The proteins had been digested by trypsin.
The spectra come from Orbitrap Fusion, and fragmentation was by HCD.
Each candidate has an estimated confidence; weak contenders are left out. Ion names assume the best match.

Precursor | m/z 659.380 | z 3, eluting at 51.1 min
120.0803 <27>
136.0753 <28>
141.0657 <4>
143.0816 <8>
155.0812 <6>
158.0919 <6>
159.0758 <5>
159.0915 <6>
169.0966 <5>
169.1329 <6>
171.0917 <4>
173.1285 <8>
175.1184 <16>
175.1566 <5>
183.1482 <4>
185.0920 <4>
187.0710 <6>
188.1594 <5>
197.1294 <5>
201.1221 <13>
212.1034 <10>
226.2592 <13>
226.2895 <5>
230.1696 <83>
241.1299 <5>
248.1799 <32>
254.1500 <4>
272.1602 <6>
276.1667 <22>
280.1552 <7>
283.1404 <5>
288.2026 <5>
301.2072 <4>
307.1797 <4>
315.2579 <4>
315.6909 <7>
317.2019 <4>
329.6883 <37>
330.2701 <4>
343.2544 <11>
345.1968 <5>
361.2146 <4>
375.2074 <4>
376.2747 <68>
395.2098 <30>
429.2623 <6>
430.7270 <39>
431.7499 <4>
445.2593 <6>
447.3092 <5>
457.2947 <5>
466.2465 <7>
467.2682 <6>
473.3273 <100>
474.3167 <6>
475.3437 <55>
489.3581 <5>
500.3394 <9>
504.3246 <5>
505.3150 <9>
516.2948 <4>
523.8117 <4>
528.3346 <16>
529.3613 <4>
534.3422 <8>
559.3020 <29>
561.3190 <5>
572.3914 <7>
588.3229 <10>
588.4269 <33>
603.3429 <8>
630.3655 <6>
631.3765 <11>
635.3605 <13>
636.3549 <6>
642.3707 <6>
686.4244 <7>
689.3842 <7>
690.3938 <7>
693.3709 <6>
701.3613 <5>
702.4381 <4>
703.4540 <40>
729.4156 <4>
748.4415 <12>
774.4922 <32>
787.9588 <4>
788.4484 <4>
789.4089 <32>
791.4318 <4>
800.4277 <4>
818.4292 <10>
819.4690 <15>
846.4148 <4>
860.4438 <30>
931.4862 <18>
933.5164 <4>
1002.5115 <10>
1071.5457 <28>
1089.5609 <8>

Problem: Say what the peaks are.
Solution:
mz,ion
376.2747,y1
475.3437,y2
588.4269,y3
703.4540,y4
774.4922,y5
317.2019,b1
445.2593,b2
559.3020,b3
789.4089,b5
860.4438,b6
931.4862,b7
1089.5609,b9
686.4244,y4-NH3
1071.5457,b9-H2O
254.1500,int(ASI-H2O)
272.1602,int(ASI)
230.1696,cleaved tag

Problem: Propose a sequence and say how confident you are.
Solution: (tmt)-SQNVMAAASIAN(deam)IVK(tmt)
Match confidence: high

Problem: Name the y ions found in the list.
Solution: y1, y2, y3, y4 and y5.

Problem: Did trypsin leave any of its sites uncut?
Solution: No.

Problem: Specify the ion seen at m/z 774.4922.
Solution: The signal at m/z 774.4922 is annotated y5: the last 5 residues (ANIVK), charge 1+.